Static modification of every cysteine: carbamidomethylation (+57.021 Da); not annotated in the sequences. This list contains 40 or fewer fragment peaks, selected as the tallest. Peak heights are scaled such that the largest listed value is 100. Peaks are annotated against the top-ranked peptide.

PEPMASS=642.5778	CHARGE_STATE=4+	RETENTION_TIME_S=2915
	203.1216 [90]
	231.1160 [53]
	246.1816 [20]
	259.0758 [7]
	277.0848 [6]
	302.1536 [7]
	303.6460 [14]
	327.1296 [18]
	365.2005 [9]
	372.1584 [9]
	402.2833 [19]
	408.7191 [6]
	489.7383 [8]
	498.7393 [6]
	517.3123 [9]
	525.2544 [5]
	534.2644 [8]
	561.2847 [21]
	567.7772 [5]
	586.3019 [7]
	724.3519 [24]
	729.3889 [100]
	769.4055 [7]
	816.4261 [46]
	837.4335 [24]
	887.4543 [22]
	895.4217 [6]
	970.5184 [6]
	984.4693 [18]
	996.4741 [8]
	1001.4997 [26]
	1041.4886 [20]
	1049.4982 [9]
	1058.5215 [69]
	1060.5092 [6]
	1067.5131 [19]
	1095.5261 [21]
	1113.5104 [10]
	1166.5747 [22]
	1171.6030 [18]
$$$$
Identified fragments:
402.2833  y3 +KVR
517.3123  y4 +D
729.3889  y6 +PD
365.2005  y6++
816.4261  y7 +S
408.7191  y7++
887.4543  y8 +A
1001.4997  y9 +N
1058.5215  y10 +G
1171.6030  y11 +I
586.3019  y11++
970.5184  y18++
231.1160  b2 +VM
302.1536  b3 +A
996.4741  b9
498.7393  b9++
984.4693  y9-NH3
1041.4886  y10-NH3
203.1216  a2
327.1296  int. PND
Likeliest peptide: VMAPNDPDRTVTVIGNASPDDKVR (confidence 0.99)
PTMs: none
Molecular formula: C107H179N33O38S
Calculated mass: 2566.2809 Da
Precursor mass error: +0.4 ppm
Explained intensity: 69%
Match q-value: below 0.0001
Protein: DNA-directed RNA polymerase subunit beta (rpoB, Q8DS46)
Location: 355-378
Organism: Streptococcus mutans
Measured neutral mass: 2566.282 Da
Stretches of unproven order: V1-M2, P4-D6, P7-R9, T10-V13, P19-D20, K22-R24

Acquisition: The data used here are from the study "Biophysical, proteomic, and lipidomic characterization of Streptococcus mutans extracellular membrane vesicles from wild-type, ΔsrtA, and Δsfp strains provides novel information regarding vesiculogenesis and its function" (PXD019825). Sample organism: Streptococcus mutans serotype C. Experimental condition: material: cytoplasmic membrane; medium: Terleckyj defined medium; genotype: srtA deletion. The digestion used trypsin. The data come from Q Exactive HF.